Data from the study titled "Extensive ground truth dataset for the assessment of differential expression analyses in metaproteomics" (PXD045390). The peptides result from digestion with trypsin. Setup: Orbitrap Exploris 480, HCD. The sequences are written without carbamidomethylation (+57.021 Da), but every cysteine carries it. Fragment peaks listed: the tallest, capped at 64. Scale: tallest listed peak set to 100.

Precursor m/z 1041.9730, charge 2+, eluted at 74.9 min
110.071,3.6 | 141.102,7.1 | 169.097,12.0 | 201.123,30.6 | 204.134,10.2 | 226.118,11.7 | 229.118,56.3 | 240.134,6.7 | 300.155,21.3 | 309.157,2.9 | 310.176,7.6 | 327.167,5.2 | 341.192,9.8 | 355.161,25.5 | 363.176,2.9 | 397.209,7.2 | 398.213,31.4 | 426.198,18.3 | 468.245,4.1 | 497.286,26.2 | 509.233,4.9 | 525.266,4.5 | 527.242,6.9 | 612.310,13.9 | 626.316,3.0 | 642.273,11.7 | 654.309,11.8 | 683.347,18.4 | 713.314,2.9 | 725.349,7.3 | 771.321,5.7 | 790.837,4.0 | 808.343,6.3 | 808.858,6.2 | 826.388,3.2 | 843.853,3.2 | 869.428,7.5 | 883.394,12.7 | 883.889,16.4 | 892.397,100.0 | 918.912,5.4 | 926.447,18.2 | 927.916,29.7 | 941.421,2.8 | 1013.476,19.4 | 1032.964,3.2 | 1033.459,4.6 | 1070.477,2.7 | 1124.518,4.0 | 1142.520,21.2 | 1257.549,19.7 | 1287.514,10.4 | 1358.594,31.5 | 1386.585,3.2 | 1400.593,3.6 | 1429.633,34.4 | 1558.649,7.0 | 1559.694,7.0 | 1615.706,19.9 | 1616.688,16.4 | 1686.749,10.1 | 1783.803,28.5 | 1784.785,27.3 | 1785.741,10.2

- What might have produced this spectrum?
  DIAPAGEATDESGWADVGHGK, probability 99%

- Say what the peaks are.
  892.397 (y18^2+), 229.118 (b2), 1429.633 (y14), 1358.594 (y13), 398.213 (y4), 201.123 (a2), 927.916 (y19^2+), 1783.803 (y18), 497.286 (y5), 355.161 (internal-PAGE), 300.155 (b3), 1142.520 (y11), 1615.706 (y16), 1257.549 (y12), 1013.476 (y10), 683.347 (y7), 426.198 (internal-PAGEA), 926.447 (y9), 883.889 (y18-NH3^2+), 612.310 (y6), 883.394 (y18-H2O^2+), 169.097 (internal-AP), 654.309 (b7), 226.118 (internal-PAG), 204.134 (y2), 1686.749 (y17), 341.192 (y3), 869.428 (y8), 725.349 (b8), 397.209 (b4), 141.102 (internal-AP-CO), 527.242 (internal-PAGEAT), 240.134 (internal-APA), 808.343 (y16^2+), 771.321 (y15-NH3^2+), 918.912 (y19-H2O^2+), 1033.459 (prec-NH3^2+), 525.266 (b6), 468.245 (b5), 1124.518 (y11-H2O), 1400.593 (b14), 110.071 (H immonium), 826.388 (b9), 1032.964 (prec-H2O^2+), 626.316 (a7), 941.421 (b10)